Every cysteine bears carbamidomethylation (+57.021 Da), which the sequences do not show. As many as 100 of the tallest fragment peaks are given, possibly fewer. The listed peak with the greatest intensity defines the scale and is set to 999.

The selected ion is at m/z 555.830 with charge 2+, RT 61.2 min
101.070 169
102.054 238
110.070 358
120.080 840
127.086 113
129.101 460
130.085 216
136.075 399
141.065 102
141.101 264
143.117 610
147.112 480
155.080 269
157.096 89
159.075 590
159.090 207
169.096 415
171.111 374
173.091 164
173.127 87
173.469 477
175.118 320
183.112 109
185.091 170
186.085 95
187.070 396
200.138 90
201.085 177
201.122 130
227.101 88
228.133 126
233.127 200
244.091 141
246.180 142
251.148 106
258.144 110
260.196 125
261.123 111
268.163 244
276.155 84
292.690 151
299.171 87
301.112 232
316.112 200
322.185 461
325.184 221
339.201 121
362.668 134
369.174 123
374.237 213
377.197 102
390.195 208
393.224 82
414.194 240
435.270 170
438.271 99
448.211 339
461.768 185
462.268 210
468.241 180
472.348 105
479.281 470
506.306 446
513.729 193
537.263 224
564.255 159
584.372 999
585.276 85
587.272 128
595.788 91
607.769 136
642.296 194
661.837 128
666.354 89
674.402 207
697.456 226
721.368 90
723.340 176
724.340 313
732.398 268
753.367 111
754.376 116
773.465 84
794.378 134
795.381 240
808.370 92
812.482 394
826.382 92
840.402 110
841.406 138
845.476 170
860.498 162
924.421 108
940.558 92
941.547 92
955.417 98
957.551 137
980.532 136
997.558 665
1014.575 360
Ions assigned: 584.372 -> y5, 997.558 -> y9, 143.117 -> a2, 147.112 -> y1, 129.101 -> y1-H2O, 812.482 -> y7, 171.111 -> b2, 414.194 -> b4, 301.112 -> int(GQD), 697.456 -> y6, 325.184 -> int(PIN), 130.085 -> y1-NH3, 374.237 -> y3, 462.268 -> y8-H2O++ isotope, 461.768 -> y8-H2O++, 101.070 -> imm. Q, 292.690 -> y5++, 980.532 -> y9-NH3, 260.196 -> y2, 438.271 -> int(LPIN), 299.171 -> b3
ID: IGQDLPINIK
Reliability: 0.99
Monoisotopic mass: 1109.6445 Da; Backbone bonds with an ion: 8 of 9; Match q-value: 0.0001; Order taken from the database: P6-I7

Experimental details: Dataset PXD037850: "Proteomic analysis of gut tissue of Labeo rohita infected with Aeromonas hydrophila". This one is from Labeo rohita. Recorded for this sample: material: intestine tissue; treatment: vehicle (PBS injection); time: 48 hours post infection. The protease here was trypsin. The peptide ions were fragmented by HCD; the mass spectrometer was Orbitrap Fusion.